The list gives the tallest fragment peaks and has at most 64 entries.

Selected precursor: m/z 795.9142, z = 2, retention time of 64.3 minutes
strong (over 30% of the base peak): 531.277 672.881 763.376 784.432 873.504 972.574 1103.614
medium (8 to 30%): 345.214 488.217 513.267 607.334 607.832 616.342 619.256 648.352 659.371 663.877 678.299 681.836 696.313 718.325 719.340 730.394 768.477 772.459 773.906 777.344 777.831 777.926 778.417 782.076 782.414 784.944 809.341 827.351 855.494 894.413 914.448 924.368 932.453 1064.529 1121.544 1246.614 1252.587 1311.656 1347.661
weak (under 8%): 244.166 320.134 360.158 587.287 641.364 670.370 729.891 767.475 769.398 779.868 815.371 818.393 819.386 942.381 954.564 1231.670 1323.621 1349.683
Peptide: MDIQMVTLKGETPK
Est. probability: 99%
Modifications: none
Monoisotopic mass: 1589.8157 Da
Mass error: -1.2 ppm
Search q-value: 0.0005
Precursor neutral mass: 1589.814 Da
Ion assignments: y2 = 244.166, y3 = 345.214, b3 = 360.158, b4 = 488.217, y5-H2O = 513.267, y5 = 531.277, y11-H2O²⁺ = 607.334, y11-NH3²⁺ = 607.832, y11²⁺ = 616.342, b5 = 619.256, y6-H2O = 641.364, y6 = 659.371, y12-H2O²⁺ = 663.877, y12²⁺ = 672.881, b6 = 718.325, y13²⁺ = 730.394, y7 = 772.459, y8-H2O = 855.494, y8 = 873.504, b8-H2O = 914.448, b8 = 932.453, y9-H2O = 954.564, y9 = 972.574, y10 = 1103.614, y11 = 1231.670, b11 = 1246.614, b12 = 1347.661

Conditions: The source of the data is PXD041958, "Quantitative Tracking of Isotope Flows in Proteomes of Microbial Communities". The study develops a proteomic stable isotope probing method that identifies and quantifies 15N incorporation into thousands of proteins from microbial community samples. It was validated with acid mine drainage biofilm standards of known 15N enrichment and then used to follow 15N flow from established into regrowing biofilms over time. These runs are repeat injections of one dynamic SIP sample at the first time point. Sample conditions: organism: acid mine drainage microbial community; material: biofilm; time: time point 0; setting: laboratory bioreactor, 40 °C, aerobic. The digestion used trypsin. Acquisition details: instrument LTQ Orbitrap Velos, fragmentation CID.